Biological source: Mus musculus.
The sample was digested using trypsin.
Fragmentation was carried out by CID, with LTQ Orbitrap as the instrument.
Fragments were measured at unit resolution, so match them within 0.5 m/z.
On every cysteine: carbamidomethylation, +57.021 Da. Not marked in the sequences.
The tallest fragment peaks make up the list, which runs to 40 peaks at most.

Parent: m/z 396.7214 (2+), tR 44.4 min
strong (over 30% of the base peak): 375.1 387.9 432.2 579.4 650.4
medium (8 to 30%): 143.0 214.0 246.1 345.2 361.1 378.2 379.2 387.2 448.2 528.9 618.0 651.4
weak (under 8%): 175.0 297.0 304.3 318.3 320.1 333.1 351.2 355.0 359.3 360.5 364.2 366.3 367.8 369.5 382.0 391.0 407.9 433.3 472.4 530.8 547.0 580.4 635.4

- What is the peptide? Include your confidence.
  (carb)-VAFSVAR - 0.90

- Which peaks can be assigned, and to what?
  650.4 y6
432.2 y4
387.9 precursor-H2O 2+
579.4 y5
345.2 y3
361.1 b3
214.0 b2
448.2 b4
143.0 b1
246.1 y2
651.4 y6 isotope
175.0 y1
580.4 y5 isotope
433.3 y4 isotope
333.1 a3

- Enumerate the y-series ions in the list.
  y1, y2, y3, y4, y5 and y6.

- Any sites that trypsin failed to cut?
  None were missed.